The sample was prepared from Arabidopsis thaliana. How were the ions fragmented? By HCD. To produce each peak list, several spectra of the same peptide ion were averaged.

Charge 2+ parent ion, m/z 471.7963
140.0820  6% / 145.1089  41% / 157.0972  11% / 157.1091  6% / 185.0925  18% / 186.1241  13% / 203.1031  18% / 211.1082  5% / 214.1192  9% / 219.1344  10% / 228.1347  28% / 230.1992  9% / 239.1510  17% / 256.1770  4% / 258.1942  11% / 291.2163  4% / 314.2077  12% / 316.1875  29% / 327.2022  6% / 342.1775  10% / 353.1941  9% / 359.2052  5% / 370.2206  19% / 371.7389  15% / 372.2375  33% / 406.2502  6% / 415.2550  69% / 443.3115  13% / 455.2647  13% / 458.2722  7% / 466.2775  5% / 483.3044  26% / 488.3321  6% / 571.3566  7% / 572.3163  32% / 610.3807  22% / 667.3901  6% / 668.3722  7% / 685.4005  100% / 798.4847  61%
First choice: [+144.1021]-LNVRPSI - high, 99%
Bonds covered: 5 of 6
Peak assignments: tag ion (145.1089), PS-CO internal (157.0972), PS internal (185.0925), NV-CO internal (186.1241), NV internal (214.1192), y2 (219.1344), y4-NH3^2 (228.1347), a1 (230.1992), VR internal (256.1770), b1 (258.1942), b4^2 (314.2077), y3 (316.1875), NVR internal (370.2206), b2 (372.2375), b6^2 (406.2502), a3 (443.3115), y4-NH3 (455.2647), y5 (571.3566), b4-NH3 (610.3807), y6-H2O (667.3901), y6-NH3 (668.3722), y6 (685.4005)